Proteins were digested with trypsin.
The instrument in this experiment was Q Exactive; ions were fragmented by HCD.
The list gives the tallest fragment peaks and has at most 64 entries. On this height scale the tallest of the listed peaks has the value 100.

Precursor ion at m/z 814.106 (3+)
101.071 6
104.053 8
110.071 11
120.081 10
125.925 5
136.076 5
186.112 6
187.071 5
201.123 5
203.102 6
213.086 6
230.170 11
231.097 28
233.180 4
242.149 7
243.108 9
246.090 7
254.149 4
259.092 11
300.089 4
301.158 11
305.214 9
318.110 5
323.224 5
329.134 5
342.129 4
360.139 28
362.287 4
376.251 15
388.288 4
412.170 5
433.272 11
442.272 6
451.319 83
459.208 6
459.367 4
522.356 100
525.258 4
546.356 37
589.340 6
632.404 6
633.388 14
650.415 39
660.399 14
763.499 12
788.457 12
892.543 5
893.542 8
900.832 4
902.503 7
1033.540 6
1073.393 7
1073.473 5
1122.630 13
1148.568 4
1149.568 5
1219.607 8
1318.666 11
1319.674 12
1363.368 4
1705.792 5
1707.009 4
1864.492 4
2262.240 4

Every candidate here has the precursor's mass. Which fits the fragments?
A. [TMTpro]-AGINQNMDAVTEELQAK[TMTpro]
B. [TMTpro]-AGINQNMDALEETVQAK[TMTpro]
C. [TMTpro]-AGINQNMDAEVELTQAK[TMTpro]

Candidate A, [TMTpro]-AGINQNMDAVTEELQAK[TMTpro]. Count of matched b and y ions: 16 for A, 12 for B and 12 for C.

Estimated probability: 99%
Ion assignments:
| m/z | ion |
|---|---|
| 101.07 | imm(Q) |
| 104.05 | imm(M) |
| 187.07 | internal DA |
| 201.12 | internal VT |
| 203.10 | internal TE-28 |
| 213.09 | internal TE-18 |
| 231.10 | internal TE |
| 242.15 | internal LQ |
| 243.11 | internal NQ |
| 246.09 | internal NM |
| 259.09 | internal EE |
| 305.21 | cleaved tag |
| 318.11 | internal MDA |
| 342.13 | internal TEE-18 |
| 360.14 | internal TEE |
| 376.25 | b1 |
| 433.27 | b2 |
| 451.32 | y1 |
| 459.21 | internal VTEE |
| 522.36 | y2 |
| 546.36 | b3 |
| 632.40 | y3-18 |
| 633.39 | y3-17 |
| 650.42 | y3 |
| 660.40 | b4 |
| 763.50 | y4 |
| 788.46 | b5 |
| 892.54 | y5 |
| 902.50 | b6 |
| 1033.54 | b7 |
| 1122.63 | y7 |
| 1148.57 | b8 |
| 1149.57 | b8 isotope |
| 1219.61 | b9 |
| 1318.67 | b10 |
| 1319.67 | b10 isotope |